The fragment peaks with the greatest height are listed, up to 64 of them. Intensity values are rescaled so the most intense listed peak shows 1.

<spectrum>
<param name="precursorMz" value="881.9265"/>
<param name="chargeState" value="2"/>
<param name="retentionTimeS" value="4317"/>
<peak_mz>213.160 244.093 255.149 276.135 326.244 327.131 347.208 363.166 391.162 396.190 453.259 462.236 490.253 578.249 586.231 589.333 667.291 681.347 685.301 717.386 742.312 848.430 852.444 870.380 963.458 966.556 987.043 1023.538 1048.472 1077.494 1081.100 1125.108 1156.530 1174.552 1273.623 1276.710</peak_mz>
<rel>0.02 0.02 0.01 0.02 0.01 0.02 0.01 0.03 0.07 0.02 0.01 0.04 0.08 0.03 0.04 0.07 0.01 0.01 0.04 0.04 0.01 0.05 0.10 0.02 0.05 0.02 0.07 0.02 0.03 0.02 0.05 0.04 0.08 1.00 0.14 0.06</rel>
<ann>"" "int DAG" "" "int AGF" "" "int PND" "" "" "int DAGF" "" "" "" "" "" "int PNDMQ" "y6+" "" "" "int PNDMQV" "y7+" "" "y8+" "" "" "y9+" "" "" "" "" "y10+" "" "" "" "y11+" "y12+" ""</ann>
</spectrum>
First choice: VDAGFVPNDMQVGQTGK [firm, 99%]
Elemental formula: C75H119N21O26S | Mass error: +1.6 ppm | Explained intensity: 66% | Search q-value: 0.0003 | Protein match: Electron transfer flavoprotein subunit alpha, mitochondrial (Etfa, Q99LC5) | Protein's organism: Mus musculus | Precursor neutral mass: 1761.838 Da

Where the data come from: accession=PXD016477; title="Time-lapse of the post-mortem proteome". Taxonomy: Mus musculus. Sample conditions: strain: CBB6F1; material: mandible (dentary); genotype: wild type; treatment: post-mortem at 21 °C; time: 24 h post-mortem. The peptides come from proteins digested with trypsin. Which instrument? Q Exactive.